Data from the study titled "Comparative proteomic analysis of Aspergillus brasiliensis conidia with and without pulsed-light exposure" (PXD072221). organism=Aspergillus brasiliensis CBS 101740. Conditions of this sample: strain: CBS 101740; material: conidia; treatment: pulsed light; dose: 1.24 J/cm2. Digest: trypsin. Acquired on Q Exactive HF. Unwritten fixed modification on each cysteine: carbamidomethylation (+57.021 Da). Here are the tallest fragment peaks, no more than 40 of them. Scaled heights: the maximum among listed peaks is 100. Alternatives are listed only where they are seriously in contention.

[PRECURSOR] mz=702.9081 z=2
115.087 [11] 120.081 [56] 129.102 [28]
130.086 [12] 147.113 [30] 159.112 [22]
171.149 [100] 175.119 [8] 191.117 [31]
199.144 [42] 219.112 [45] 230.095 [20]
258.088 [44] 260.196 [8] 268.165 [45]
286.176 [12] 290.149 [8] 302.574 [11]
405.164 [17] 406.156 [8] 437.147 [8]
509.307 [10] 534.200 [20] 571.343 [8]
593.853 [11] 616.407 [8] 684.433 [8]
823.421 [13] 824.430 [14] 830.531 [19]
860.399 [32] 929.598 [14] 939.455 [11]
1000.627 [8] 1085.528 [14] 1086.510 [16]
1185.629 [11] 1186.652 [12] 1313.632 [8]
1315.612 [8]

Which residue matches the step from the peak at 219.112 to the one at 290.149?
Subtraction gives 71.037, which matches the residue mass of alanine (A) (71.037).

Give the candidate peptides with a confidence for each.
FAADAVTLKDILK, probability 99%

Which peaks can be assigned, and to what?
Imm-F 120.081
y1-H2O 129.102
y1-NH3 130.086
y1 147.113
a2 191.117
b2 219.112
y2 260.196
b3 290.149
y11(2+) 593.853
y5 616.407
y7 830.531
y8 929.598
y9 1000.627
Probable co-eluting peptide: VVSVPCFEVFDAQDKAYK (3+, m/z 701.35): b2 199.144, b3 286.176, y4 509.307, y9 1085.528, y11 1313.632